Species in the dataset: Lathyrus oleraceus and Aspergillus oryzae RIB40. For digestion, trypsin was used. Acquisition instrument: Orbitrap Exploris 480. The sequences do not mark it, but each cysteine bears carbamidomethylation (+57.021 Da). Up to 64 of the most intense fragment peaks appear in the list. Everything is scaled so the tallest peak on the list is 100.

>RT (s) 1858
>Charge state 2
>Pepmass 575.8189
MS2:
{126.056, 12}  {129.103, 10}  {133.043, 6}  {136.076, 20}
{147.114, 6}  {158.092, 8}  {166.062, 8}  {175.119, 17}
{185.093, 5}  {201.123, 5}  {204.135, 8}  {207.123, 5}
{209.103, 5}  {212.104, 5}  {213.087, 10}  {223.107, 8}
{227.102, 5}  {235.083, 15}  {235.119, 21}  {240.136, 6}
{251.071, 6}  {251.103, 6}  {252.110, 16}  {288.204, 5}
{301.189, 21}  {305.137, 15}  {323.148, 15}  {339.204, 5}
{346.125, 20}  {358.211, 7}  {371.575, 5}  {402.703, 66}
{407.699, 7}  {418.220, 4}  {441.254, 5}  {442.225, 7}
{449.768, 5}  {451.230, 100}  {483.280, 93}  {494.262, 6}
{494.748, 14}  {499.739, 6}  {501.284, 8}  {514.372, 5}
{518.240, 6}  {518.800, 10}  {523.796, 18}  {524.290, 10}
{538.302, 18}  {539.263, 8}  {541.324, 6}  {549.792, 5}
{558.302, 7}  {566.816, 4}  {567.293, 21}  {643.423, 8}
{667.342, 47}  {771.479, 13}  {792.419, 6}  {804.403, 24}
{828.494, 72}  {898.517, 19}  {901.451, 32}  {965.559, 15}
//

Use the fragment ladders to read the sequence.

From precursor m/z 575.8189 and charge 2+, the neutral mass comes to 1149.623 Da.

y ions in order from the C-terminus, measured from water plus a proton (19.018):
y1 175.119: +156.101 = R
y2 288.204: +113.085 = L/I
y4 514.372: +226.168 = possibly L/I + L/I
y5 643.423: +129.051 = E
y6 771.479: +128.056 = Q
y7 828.494: +57.015 = G
y8 965.559: +137.065 = H
From the last y ion up to MH+: 185.07 = a gap that fits A + N, or G + Q (order open)

From these steps alone: <185.07>HGQE<226.168>LR. L stands for leucine or isoleucine, which have the same mass.

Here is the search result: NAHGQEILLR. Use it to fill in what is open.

- NA: calculated 185.080, observed 185.07
- IL: calculated 226.168, observed 226.168
The whole peptide comes to 1149.625 Da, against 1149.623 measured.

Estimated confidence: 0.99
Fragment assignments:
* 175.119 = y1
* 288.204 = y2
* 514.372 = y4
* 643.423 = y5
* 771.479 = y6
* 828.494 = y7
* 965.559 = y8
* 483.280 = y8^2
* 518.800 = y9^2
* 323.148 = b3
* 305.137 = b3-H2O
* 158.092 = a2
* 566.816 = parent-H2O^2